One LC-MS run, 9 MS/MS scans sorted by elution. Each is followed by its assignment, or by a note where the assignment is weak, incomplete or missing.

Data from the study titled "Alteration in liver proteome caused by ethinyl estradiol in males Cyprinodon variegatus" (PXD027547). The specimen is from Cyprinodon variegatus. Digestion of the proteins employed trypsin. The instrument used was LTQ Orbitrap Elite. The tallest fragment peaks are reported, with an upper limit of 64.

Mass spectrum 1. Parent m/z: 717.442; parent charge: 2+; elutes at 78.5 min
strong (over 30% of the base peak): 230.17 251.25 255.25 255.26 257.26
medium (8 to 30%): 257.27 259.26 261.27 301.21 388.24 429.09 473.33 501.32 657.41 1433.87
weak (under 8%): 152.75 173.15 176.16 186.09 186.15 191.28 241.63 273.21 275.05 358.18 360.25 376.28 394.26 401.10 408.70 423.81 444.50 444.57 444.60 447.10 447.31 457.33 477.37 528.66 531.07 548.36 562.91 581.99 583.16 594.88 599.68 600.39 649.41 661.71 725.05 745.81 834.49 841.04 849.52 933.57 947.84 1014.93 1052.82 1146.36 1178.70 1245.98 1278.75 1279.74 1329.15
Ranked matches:
1. [TMT6plex]-ASLVGQTTAK[TMT6plex] (prob. 0.99)
Mods: a TMT 6/10/11-plex tag on the N-terminus and a TMT 6/10/11-plex tag on K10
Formula: C57[13C]8H114N14[15N]2O19
Termini: one end was not made by the enzyme
Explained peaks: y1 at 376.28, y2 at 447.31, y3 at 548.36, y4 at 649.41, y6 at 834.49, y7 at 933.57, b1 at 301.21, b2 at 388.24, b3 at 501.32, b4 at 600.39, b5 at 657.41, a1 at 273.21, a2 at 360.25, a3 at 473.33, precursor at 1433.87, whole tag at 230.17

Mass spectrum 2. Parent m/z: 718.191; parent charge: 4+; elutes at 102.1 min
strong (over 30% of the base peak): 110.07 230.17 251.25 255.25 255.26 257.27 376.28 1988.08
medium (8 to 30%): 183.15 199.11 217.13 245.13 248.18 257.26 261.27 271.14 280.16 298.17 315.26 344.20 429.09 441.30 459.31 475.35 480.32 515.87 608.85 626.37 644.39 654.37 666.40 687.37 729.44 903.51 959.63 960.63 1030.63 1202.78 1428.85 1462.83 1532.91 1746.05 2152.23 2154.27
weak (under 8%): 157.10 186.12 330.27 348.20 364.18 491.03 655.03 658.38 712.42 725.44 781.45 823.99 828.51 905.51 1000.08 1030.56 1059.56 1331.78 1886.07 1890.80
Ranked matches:
1. VGNVTK[TMT6plex]PTVVISQDGDK[TMT6plex]VVVK[TMT6plex] (prob. 0.90)
Mods: a TMT 6/10/11-plex tag on K6, a TMT 6/10/11-plex tag on K17 and a TMT 6/10/11-plex tag on K21
Formula: C120[13C]12H228N29[15N]3O37
Species: Cyprinodon variegatus
Explained peaks: y1 at 376.28, y2 at 475.35, y5++ at 515.87, y7 at 1202.78, y10 at 1532.91, b2 at 157.10, b3 at 271.14, b6 at 828.51, y9-NH3 at 1428.85, whole tag at 230.17

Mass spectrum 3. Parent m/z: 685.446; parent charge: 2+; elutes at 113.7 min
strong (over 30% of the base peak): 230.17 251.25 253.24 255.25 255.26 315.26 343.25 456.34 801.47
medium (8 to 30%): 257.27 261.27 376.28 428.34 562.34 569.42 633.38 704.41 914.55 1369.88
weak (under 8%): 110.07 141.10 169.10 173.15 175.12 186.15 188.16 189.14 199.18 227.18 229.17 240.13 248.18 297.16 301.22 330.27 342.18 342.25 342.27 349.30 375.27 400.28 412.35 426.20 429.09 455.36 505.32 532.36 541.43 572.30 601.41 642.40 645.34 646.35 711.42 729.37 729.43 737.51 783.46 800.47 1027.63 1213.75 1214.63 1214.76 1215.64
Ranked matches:
1. [TMT6plex]-ILIPAAGEK[TMT6plex] (prob. 0.99)
Mods: a TMT 6/10/11-plex tag on the N-terminus and a TMT 6/10/11-plex tag on K9
Formula: C58[13C]8H114N12[15N]2O16
Species: Cyprinodon variegatus
Termini: one end was not made by the enzyme
Explained peaks: y1 at 376.28, y2 at 505.32, y3 at 562.34, y4 at 633.38, y5 at 704.41, y6 at 801.47, y7 at 914.55, y8 at 1027.63, b1 at 343.25, b2 at 456.34, b3 at 569.42, b5 at 737.51, y6-H2O at 783.46, a1 at 315.26, a2 at 428.34, a3 at 541.43, precursor at 1369.88, PA-CO internal at 141.10, PA internal at 169.10, LI-CO internal at 199.18, LI internal at 227.18, PAA internal at 240.13, PAAG internal at 297.16, PAAGE internal at 426.20, whole tag at 230.17

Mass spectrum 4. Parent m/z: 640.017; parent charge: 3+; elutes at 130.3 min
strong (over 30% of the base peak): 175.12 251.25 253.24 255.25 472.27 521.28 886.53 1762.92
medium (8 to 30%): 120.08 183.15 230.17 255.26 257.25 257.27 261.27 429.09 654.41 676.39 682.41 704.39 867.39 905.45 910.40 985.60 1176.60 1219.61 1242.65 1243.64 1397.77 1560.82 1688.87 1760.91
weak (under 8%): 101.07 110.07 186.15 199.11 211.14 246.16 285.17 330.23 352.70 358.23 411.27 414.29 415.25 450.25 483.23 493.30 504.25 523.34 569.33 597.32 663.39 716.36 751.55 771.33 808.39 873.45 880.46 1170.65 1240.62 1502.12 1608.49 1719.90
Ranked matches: not identified

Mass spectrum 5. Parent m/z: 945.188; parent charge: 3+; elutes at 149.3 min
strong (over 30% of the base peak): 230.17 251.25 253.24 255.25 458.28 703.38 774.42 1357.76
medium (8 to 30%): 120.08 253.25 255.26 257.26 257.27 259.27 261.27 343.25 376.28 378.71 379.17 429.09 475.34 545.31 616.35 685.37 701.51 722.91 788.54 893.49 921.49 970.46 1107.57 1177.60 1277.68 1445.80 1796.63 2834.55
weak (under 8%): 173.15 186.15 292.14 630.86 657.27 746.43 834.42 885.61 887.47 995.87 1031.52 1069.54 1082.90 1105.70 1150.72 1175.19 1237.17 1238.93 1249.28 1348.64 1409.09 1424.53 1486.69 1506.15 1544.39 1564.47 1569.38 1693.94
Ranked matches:
1. [TMT6plex]-LDSASAFQGAVISPH[Carbamidomethyl]YDSLLVK[TMT6plex] (prob. 0.65)
2. [TMT6plex]-LDSASAFQGAVISPHYD[Carbamidomethyl]SLLVK[TMT6plex] (prob. 0.05)
3. something else (prob. 0.30)
Explained peaks (best match): y1 at 376.28, y2 at 475.34, y4 at 701.51, y5 at 788.54, y8++ at 630.86, y9 at 1357.76, y10++ at 722.91, b1 at 343.25, b2 at 458.28, b3 at 545.31, b4 at 616.35, b5 at 703.38, b6 at 774.42, b7 at 921.49, b10 at 1177.60, b5-H2O at 685.37, a6 at 746.43, a7 at 893.49, SPH[Carbamidomethyl] internal at 379.17, PH[Carbamidomethyl]YDS internal at 657.27, Imm-F at 120.08, whole tag at 230.17

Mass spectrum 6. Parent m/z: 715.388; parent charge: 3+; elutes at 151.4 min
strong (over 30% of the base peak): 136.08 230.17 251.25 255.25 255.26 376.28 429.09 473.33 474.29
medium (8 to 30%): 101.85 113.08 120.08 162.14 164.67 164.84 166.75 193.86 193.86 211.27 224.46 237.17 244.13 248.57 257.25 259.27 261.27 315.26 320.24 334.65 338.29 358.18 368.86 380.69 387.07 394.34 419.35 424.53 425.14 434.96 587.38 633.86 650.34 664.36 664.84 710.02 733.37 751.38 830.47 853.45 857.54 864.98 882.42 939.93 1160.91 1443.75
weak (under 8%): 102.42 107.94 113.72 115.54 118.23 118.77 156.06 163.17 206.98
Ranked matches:
1. [TMT6plex]-TMTSTMLGVYLEDPK[TMT6plex] (prob. 0.60)
2. something else (prob. 0.40)
Explained peaks: y1 at 376.28, y2 at 473.33, y2++ at 237.17, y5 at 830.47, b4 at 650.34, b5 at 751.38, b6 at 882.42, b5-H2O at 733.37, Imm-Y at 136.08, whole tag at 230.17

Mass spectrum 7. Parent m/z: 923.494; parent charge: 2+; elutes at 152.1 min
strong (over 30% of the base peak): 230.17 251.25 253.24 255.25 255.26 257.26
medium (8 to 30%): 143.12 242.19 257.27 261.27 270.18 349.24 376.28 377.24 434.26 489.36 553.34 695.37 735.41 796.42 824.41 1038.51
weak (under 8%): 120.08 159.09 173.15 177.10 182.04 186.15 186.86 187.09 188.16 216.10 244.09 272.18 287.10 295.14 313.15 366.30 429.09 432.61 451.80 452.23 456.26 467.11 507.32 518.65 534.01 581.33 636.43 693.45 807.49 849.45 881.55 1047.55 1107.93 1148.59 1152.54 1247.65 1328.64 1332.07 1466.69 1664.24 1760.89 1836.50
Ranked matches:
1. [TMT6plex]-FGFNEVDNGFLK[TMT6plex] at M+1 (prob. 0.45)
2. [TMT6plex]-FGFNEVDN[Deamidated]GFLK[TMT6plex] (prob. 0.45)
Explained peaks (best match): y1 at 376.28, y2 at 489.36, y3 at 636.43, y4 at 693.45, y5 at 807.49, b1 at 377.24, b2 at 434.26, b3 at 581.33, b4 at 695.37, b5 at 824.41, b7 at 1038.51, b8 at 1152.54, y9-NH3 at 1247.65, a1 at 349.24, a3 at 553.34, Imm-F at 120.08, whole tag at 230.17

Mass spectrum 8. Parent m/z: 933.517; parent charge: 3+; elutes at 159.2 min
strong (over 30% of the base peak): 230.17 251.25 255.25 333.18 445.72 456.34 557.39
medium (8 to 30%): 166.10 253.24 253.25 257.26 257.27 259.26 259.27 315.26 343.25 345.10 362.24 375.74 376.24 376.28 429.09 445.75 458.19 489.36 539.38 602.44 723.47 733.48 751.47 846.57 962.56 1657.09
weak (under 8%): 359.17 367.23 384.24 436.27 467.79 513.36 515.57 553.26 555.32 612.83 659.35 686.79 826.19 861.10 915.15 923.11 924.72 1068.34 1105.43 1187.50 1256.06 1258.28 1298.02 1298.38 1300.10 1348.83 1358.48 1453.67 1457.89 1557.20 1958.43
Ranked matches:
1. [TMT6plex]-IITH[Carbamidomethyl]PNFNGNTLDNDIMLIK[TMT6plex] (prob. 0.90)
Mods: a TMT 6/10/11-plex tag on the N-terminus, carbamidomethylation on H4 and a TMT 6/10/11-plex tag on K20
Formula: C119[13C]8H206N30[15N]2O36S
Species: Sus scrofa
Explained peaks: y1 at 376.28, y2 at 489.36, y3 at 602.44, y4 at 733.48, y5 at 846.57, b1 at 343.25, b2 at 456.34, b3 at 557.39, b4 at 751.47, b4++ at 376.24, b6 at 962.56, b7++ at 555.32, b3-H2O at 539.38, b4-H2O++ at 367.23, a1 at 315.26, a4 at 723.47, DND internal at 345.10, PNF internal at 359.17, LDND internal at 458.19, whole tag at 230.17

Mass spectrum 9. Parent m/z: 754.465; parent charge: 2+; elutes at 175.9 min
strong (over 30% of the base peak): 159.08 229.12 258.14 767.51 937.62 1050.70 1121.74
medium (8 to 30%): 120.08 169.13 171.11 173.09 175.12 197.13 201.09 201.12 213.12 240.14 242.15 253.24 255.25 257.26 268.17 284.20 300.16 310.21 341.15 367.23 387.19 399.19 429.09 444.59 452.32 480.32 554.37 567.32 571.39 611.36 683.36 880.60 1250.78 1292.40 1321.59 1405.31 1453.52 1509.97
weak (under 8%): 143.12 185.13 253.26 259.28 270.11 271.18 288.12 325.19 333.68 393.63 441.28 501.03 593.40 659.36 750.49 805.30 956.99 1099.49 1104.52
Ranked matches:
1. SAVEALGLPVLGILR (prob. 0.99)
Mods: none
Formula: C69H122N18O19
Species: Cyprinodon variegatus
Explained peaks: y1 at 175.12, y5 at 571.39, y7 at 767.51, y8 at 880.60, y9 at 937.62, y10 at 1050.70, y11 at 1121.74, y12 at 1250.78, b2 at 159.08, b3 at 258.14, b4 at 387.19, y2-NH3 at 271.18, y4-NH3 at 441.28, y5-NH3 at 554.37, y7-NH3 at 750.49, b3-H2O at 240.14, AV-CO internal at 143.12, PV-CO internal at 169.13, AV internal at 171.11, EA-CO internal at 173.09, AL internal at 185.13, PV internal at 197.13, EA internal at 201.09, VE-CO internal at 201.12, VE internal at 229.12, ALG internal at 242.15, GLP internal at 268.17, LGL internal at 284.20, AVE internal at 300.16, LPV internal at 310.21, GLPV internal at 367.23, PVLGI internal at 480.32, PVLGIL internal at 593.40